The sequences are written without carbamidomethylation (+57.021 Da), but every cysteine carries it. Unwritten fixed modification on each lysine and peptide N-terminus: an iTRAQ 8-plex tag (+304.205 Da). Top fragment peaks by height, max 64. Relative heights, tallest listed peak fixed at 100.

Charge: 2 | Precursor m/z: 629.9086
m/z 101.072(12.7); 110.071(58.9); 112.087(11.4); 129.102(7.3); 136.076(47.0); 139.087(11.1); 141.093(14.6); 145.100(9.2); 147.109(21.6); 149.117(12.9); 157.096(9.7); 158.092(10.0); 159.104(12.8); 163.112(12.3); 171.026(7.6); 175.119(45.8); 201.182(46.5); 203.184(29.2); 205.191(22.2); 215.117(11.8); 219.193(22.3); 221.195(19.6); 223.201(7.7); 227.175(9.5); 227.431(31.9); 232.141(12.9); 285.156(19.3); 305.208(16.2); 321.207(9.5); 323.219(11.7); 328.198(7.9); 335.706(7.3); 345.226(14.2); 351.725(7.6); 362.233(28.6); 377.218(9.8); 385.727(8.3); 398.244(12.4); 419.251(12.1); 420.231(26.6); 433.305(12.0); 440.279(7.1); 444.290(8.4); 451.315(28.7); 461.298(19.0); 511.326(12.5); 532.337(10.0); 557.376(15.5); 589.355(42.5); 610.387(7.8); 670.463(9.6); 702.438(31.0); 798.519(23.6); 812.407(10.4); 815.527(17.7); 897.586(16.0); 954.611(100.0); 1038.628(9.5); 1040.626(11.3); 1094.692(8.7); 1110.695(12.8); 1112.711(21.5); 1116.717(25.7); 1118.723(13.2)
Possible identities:
1. GVQILVIGR (firm, 99%)
Calculated mass: 1257.8076 Da; Explained intensity: 30%; Cleavages seen: 8 of 8; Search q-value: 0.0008; From protein: Mth938 domain-containing protein (AAMDC, A0A452EVY7); Residues: 61-69; Precursor neutral mass: 1257.803 Da; Order not shown by the fragments: none
Identified fragments: 175.119 y1 | 589.355 b3 | 702.438 b4 | 362.233 b1 | 798.519 y7 | 461.298 b2 | 815.527 b5 | 897.586 y8 | 557.376 y5 | 345.226 y3 | 232.141 y2 | 101.072 imm(Q) | 433.305 a2 | 215.117 y2-NH3 | 112.087 imm(R-NH3) | 158.092 y1-NH3 | 670.463 y6 | 444.290 y4 | 328.198 y3-NH3

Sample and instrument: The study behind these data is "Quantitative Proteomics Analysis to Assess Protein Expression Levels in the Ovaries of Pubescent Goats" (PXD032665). organism=Capra hircus. Ovarian proteins extracted, trypsin digested, iTRAQ labelled and pooled; Easy-nLC 1200 C18 nano-LC (60 min gradient) coupled to Orbitrap Exploris 480, nano-ESI positive, data-dependent acquisition with HCD. Sample details: strain: Anhui white goat; material: ovary; itraq mix: prepubertal and pubertal ovaries. Peptides were produced with trypsin as the protease.